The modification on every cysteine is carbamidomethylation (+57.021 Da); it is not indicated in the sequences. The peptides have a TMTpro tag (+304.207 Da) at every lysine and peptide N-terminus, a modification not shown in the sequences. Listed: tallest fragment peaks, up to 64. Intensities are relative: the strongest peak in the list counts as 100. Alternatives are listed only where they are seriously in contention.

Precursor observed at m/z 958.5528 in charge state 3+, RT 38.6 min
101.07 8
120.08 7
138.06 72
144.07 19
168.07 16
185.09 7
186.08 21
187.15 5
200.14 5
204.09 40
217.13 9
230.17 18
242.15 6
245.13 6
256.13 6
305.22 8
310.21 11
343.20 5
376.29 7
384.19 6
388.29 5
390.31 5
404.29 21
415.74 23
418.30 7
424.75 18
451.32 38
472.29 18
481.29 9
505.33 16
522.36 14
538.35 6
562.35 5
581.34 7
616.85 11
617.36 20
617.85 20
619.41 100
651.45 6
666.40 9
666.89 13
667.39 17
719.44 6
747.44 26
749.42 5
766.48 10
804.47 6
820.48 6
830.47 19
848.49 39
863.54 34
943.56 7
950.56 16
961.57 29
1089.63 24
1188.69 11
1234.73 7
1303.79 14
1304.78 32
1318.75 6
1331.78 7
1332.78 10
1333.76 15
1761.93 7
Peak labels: Imm-Q = 101.07, Imm-F = 120.08, cleaved tag = 305.22, b5++ = 415.74, y1+ = 451.32, b2+ = 505.33, y2+ = 538.35, y3+ = 651.45, b5+ = 830.47, y19++ = 1234.73, b9+ = 1318.75
Call: TVSTHEVFLQRLSSHPVLSK, highly likely
Intensity explained: 14%
Backbone bonds with an ion: 7 of 19
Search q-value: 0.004
Species: Mus musculus
Order not shown by the fragments: S3-H5, E6-L9, Q10-V17

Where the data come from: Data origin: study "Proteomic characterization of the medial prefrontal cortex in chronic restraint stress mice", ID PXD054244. The sample comes from Mus musculus. Sample details: material: medial prefrontal cortex. Peptides were generated by digestion with trypsin. These spectra were measured on Orbitrap Fusion Lumos.